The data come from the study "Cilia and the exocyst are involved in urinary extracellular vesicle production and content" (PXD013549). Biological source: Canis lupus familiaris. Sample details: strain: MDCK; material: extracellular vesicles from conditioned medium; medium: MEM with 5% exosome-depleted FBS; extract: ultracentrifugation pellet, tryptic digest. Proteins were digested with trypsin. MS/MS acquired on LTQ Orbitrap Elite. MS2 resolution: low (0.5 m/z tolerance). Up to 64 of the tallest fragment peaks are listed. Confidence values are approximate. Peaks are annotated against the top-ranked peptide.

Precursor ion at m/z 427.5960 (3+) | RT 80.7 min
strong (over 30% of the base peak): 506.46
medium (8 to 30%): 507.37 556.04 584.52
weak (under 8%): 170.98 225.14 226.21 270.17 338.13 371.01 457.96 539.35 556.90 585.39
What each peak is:
506.46 → y8^2+
584.52 → y10^2+
556.04 → y9^2+
338.13 → y8^3+
371.01 → y9^3+
170.98 → b2
Proposed peptide: LGVPVREELLR
Estimated confidence: 0.90
PTMs: none
Chemical formula: C57H101N17O16
Calculated mass: 1279.7612 Da
Intensity explained: 83%
Bond coverage: 3 of 10
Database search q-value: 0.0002
Precursor neutral mass: 1279.766 Da
Residues whose order the peaks leave open: P4-R11